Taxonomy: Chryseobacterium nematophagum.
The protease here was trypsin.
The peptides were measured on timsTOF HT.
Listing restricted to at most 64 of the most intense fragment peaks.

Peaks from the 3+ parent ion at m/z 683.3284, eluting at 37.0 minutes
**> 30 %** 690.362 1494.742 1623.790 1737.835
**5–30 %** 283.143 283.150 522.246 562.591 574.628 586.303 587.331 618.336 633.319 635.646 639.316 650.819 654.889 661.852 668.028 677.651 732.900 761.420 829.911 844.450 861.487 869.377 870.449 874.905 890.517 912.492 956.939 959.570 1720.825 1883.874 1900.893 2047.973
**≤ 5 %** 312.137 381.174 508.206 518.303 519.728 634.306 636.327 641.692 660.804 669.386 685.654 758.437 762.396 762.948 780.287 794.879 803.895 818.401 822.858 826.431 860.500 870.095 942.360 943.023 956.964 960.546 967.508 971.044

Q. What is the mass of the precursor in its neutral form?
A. 2046.963 Da. Working: subtract the proton mass 1.00728 from the m/z, then multiply by 3.

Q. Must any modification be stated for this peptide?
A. No, none.

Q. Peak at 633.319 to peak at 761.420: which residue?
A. Peak-to-peak difference 128.101; matches lysine (K), residue mass 128.095.

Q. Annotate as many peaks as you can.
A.
1737.835: y16
1494.742: y14
690.362: y13++
1623.790: y15
2047.973: precursor
1900.893: y17
283.143: a2
1720.825: y16-NH3
1883.874: b17-H2O
761.420: y7
677.651: precursor-NH3+++
959.570: y9
661.852: y12++
633.319: y6
618.336: y11++
822.858: b14++
942.360: b8-H2O
634.306: y17+++
803.895: y15-NH3++
518.303: y5
860.500: y8

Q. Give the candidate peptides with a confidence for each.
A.
1) FYNEDGSFEVVKDNVTGK (prob. 99%)